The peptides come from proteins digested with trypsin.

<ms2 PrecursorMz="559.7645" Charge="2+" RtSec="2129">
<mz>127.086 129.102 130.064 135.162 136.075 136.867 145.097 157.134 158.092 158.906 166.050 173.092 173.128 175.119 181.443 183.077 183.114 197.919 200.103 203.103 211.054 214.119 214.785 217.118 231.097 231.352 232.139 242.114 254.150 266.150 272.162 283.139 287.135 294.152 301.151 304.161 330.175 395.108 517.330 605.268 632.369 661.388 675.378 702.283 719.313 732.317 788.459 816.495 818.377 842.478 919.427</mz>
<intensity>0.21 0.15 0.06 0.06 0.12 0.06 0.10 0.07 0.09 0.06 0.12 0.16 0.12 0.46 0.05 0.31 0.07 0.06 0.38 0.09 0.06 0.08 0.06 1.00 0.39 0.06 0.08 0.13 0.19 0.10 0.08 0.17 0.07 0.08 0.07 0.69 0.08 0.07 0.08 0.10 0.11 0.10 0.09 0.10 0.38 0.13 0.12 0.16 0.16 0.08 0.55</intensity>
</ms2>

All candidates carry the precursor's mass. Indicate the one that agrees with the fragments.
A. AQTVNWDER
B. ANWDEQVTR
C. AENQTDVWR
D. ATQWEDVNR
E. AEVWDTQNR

A - AQTVNWDER.

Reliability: 0.99
Annotated peaks:
304.161 → y2
919.427 → y7
175.119 → y1
719.313 → y5
200.103 → b2
183.077 → b2-NH3
283.139 → b3-H2O
818.377 → y6
702.283 → y5-NH3
605.268 → y4
158.092 → y1-NH3
214.119 → int VN
287.135 → y2-NH3
301.151 → b3